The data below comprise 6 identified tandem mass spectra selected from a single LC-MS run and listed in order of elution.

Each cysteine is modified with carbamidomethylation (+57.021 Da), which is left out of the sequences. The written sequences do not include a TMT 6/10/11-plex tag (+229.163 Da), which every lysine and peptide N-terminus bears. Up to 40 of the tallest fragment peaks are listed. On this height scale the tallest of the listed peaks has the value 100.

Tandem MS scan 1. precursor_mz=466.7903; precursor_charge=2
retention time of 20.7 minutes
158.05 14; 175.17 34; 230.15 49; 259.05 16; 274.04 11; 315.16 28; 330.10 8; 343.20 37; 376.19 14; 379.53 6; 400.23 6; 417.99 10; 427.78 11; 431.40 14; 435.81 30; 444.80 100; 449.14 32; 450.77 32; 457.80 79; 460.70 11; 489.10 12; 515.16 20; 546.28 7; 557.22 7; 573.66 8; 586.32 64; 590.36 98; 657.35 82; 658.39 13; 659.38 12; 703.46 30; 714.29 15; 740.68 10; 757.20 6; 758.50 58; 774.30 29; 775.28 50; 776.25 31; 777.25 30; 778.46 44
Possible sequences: {"ITAAATR": 0.99}
Modified residues: only the fixed ones
Mass error: +0.7 ppm
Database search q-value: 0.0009
Neutral mass: 931.566 Da
Explained peaks:
158.05 14 "y1-NH3"; 175.17 34 "y1"; 230.15 49 "?"; 259.05 16 "y2-NH3"; 274.04 11 "?"; 315.16 28 "a1"; 330.10 8 "y3-NH3"; 343.20 37 "b1"; 376.19 14 "?"; 379.53 6 "?"; 400.23 6 "y4-H2O"; 417.99 10 "y4"; 427.78 11 "?"; 431.40 14 "?"; 435.81 30 "?"; 444.80 100 "?"; 449.14 32 "?"; 450.77 32 "?"; 457.80 79 "precursor-H2O²⁺"; 460.70 11 "?"; 489.10 12 "y5"; 515.16 20 "b3"; 546.28 7 "?"; 557.22 7 "?"; 573.66 8 "?"; 586.32 64 "b4"; 590.36 98 "y6"; 657.35 82 "b5"; 658.39 13 "b5 iso1"; 659.38 12 "?"; 703.46 30 "?"; 714.29 15 "?"; 740.68 10 "?"; 757.20 6 "?"; 758.50 58 "b6"; 774.30 29 "?"; 775.28 50 "?"; 776.25 31 "?"; 777.25 30 "?"; 778.46 44 "?"

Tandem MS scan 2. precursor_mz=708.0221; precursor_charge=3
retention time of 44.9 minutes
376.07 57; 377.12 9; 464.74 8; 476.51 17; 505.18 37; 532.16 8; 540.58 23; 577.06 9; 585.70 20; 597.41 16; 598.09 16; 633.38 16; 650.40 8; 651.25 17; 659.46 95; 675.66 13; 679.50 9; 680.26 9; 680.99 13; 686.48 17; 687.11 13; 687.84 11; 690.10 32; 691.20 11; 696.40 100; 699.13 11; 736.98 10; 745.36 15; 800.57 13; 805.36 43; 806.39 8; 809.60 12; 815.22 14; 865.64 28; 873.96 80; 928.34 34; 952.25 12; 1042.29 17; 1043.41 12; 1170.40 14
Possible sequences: {"VENENLNQM(ox)GDQEK": 0.99}
Modified residues: oxidation on M9
Mass error: +1.4 ppm
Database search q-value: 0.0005
Neutral mass: 2121.044 Da
Explained peaks:
376.07 57 "y1"; 377.12 9 "y1 iso1"; 464.74 8 "b6²⁺"; 476.51 17 "?"; 505.18 37 "y2"; 532.16 8 "?"; 540.58 23 "y7²⁺"; 577.06 9 "?"; 585.70 20 "b8²⁺"; 597.41 16 "?"; 598.09 16 "y8²⁺"; 633.38 16 "?"; 650.40 8 "b9-H2O²⁺"; 651.25 17 "?"; 659.46 95 "b9²⁺"; 675.66 13 "?"; 679.50 9 "?"; 680.26 9 "?"; 680.99 13 "?"; 686.48 17 "?"; 687.11 13 "?"; 687.84 11 "b10²⁺"; 690.10 32 "?"; 691.20 11 "?"; 696.40 100 "?"; 699.13 11 "?"; 736.98 10 "?"; 745.36 15 "b11²⁺"; 800.57 13 "?"; 805.36 43 "y5"; 806.39 8 "y5 iso1"; 809.60 12 "?"; 815.22 14 "b5"; 865.64 28 "?"; 873.96 80 "b13²⁺"; 928.34 34 "b6"; 952.25 12 "y6"; 1042.29 17 "b7"; 1043.41 12 "b7 iso1"; 1170.40 14 "b8"

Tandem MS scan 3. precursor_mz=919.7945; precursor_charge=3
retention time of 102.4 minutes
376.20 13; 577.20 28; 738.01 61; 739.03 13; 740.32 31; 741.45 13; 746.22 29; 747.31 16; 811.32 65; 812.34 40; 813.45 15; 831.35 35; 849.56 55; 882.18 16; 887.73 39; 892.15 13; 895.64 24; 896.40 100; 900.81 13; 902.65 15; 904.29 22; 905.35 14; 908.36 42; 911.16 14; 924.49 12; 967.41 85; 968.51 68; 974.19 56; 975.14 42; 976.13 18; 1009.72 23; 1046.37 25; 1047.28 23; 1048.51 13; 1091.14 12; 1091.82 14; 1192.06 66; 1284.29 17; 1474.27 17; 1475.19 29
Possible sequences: {"CAGEVSAAASNNICGVGVAYNSK": 0.90}
Modified residues: only the fixed ones
Mass error: -0.4 ppm
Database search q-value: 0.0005
Neutral mass: 2756.362 Da
Explained peaks:
376.20 13 "y1"; 577.20 28 "y3"; 738.01 61 "b13²⁺"; 739.03 13 "?"; 740.32 31 "y4"; 741.45 13 "y4 iso1"; 746.22 29 "b5"; 747.31 16 "b5 iso1"; 811.32 65 "y5"; 812.34 40 "y5 iso1"; 813.45 15 "?"; 831.35 35 "?"; 849.56 55 "?"; 882.18 16 "?"; 887.73 39 "?"; 892.15 13 "y15²⁺"; 895.64 24 "?"; 896.40 100 "b16²⁺"; 900.81 13 "?"; 902.65 15 "?"; 904.29 22 "b7"; 905.35 14 "b7 iso1"; 908.36 42 "?"; 911.16 14 "?"; 924.49 12 "b17²⁺"; 967.41 85 "y7"; 968.51 68 "?"; 974.19 56 "b18²⁺"; 975.14 42 "?"; 976.13 18 "?"; 1009.72 23 "b19²⁺"; 1046.37 25 "b9"; 1047.28 23 "?"; 1048.51 13 "?"; 1091.14 12 "b20²⁺"; 1091.82 14 "?"; 1192.06 66 "?"; 1284.29 17 "?"; 1474.27 17 "?"; 1475.19 29 "?"

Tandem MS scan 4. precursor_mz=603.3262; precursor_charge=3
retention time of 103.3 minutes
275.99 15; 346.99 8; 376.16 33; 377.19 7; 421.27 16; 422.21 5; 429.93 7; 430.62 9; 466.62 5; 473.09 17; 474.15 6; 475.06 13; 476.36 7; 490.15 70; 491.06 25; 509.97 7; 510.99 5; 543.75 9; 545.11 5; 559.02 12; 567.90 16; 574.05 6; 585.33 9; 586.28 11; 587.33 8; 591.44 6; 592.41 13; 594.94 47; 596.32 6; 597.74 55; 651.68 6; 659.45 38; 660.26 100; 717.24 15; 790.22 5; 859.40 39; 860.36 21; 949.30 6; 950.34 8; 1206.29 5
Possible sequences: {"SDLNTVCDALNK": 0.90}
Modified residues: only the fixed ones
Mass error: +0.9 ppm
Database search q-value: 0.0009
Neutral mass: 1806.957 Da
Explained peaks:
275.99 15 "?"; 346.99 8 "?"; 376.16 33 "y1"; 377.19 7 "y1 iso1"; 421.27 16 "b6-H2O²⁺"; 422.21 5 "?"; 429.93 7 "?"; 430.62 9 "b6²⁺"; 466.62 5 "?"; 473.09 17 "y2-NH3"; 474.15 6 "y2-NH3 iso1"; 475.06 13 "y6²⁺"; 476.36 7 "?"; 490.15 70 "y2"; 491.06 25 "y2 iso1"; 509.97 7 "?"; 510.99 5 "?"; 543.75 9 "?"; 545.11 5 "b3"; 559.02 12 "b8-H2O²⁺"; 567.90 16 "b8²⁺"; 574.05 6 "?"; 585.33 9 "y3-H2O"; 586.28 11 "y3-NH3"; 587.33 8 "?"; 591.44 6 "?"; 592.41 13 "?"; 594.94 47 "?"; 596.32 6 "?"; 597.74 55 "?"; 651.68 6 "?"; 659.45 38 "?"; 660.26 100 "b10²⁺"; 717.24 15 "b11²⁺"; 790.22 5 "?"; 859.40 39 "b6"; 860.36 21 "b6 iso1"; 949.30 6 "y6"; 950.34 8 "?"; 1206.29 5 "?"

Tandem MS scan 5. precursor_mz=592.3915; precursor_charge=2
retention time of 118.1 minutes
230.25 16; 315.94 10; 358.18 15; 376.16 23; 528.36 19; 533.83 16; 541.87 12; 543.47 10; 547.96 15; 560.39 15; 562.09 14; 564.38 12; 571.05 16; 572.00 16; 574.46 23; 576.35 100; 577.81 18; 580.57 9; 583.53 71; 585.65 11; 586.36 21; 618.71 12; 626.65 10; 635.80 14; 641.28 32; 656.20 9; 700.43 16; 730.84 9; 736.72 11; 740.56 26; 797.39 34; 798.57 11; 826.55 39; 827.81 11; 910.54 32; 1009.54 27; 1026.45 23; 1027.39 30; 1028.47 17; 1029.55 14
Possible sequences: {"QGLLVGIVR": 0.99}
Modified residues: only the fixed ones
Mass error: +2.8 ppm
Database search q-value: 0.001
Neutral mass: 1182.768 Da
Explained peaks:
230.25 16 "?"; 315.94 10 "?"; 358.18 15 "b1"; 376.16 23 "?"; 528.36 19 "b3"; 533.83 16 "?"; 541.87 12 "?"; 543.47 10 "y5"; 547.96 15 "?"; 560.39 15 "?"; 562.09 14 "?"; 564.38 12 "?"; 571.05 16 "?"; 572.00 16 "?"; 574.46 23 "?"; 576.35 100 "?"; 577.81 18 "?"; 580.57 9 "?"; 583.53 71 "precursor-H2O²⁺"; 585.65 11 "?"; 586.36 21 "?"; 618.71 12 "?"; 626.65 10 "?"; 635.80 14 "?"; 641.28 32 "b4"; 656.20 9 "y6"; 700.43 16 "?"; 730.84 9 "?"; 736.72 11 "?"; 740.56 26 "b5"; 797.39 34 "b6"; 798.57 11 "b6 iso1"; 826.55 39 "y8"; 827.81 11 "?"; 910.54 32 "b7"; 1009.54 27 "b8"; 1026.45 23 "?"; 1027.39 30 "?"; 1028.47 17 "?"; 1029.55 14 "?"

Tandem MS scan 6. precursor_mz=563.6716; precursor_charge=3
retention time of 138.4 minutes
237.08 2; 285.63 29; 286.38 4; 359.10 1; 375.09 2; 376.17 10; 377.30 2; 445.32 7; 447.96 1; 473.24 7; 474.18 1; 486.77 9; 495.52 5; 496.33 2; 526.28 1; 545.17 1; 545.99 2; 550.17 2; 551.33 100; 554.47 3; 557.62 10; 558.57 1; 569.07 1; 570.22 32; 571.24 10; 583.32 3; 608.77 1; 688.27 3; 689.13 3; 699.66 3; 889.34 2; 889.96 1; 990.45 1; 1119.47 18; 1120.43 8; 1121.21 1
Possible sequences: {"FALSQLTEPPK": 0.99}
Modified residues: only the fixed ones
Mass error: +0.9 ppm
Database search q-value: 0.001
Neutral mass: 1687.993 Da
Explained peaks:
237.08 2 "?"; 285.63 29 "y3²⁺"; 286.38 4 "?"; 359.10 1 "?"; 375.09 2 "?"; 376.17 10 "y1"; 377.30 2 "?"; 445.32 7 "b6²⁺"; 447.96 1 "?"; 473.24 7 "y2"; 474.18 1 "y2 iso1"; 486.77 9 "b7-H2O²⁺"; 495.52 5 "b7²⁺"; 496.33 2 "?"; 526.28 1 "?"; 545.17 1 "?"; 545.99 2 "?"; 550.17 2 "?"; 551.33 100 "b8-H2O²⁺"; 554.47 3 "?"; 557.62 10 "precursor-H2O³⁺"; 558.57 1 "?"; 569.07 1 "?"; 570.22 32 "y3"; 571.24 10 "y3 iso1"; 583.32 3 "?"; 608.77 1 "?"; 688.27 3 "?"; 689.13 3 "?"; 699.66 3 "?"; 889.34 2 "?"; 889.96 1 "?"; 990.45 1 "b7"; 1119.47 18 "b8"; 1120.43 8 "b8 iso1"; 1121.21 1 "?"

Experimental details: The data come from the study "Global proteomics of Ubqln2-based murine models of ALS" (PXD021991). Species listed for the study: Homo sapiens and Mus musculus. The study asks how loss or mutation of the proteasome shuttle UBQLN2, linked to familial ALS/FTD, changes the proteome of mouse neural tissue. This dataset is one TMT10-plex of hippocampus from Ubqln2 knockout and wild-type littermate male mice. It was split into 12 high-pH reversed-phase fractions, each analysed by SPS-MS3. The sample: material: hippocampus; tmt channels: Ubqln2 knockout and wild type littermates mixed; method: TMT10-plex SPS-MS3, Orbitrap Fusion; fraction: 6. Cleavage enzyme: trypsin. Acquired with CID fragmentation. Fragments were measured at unit resolution, so match them within 0.5 m/z.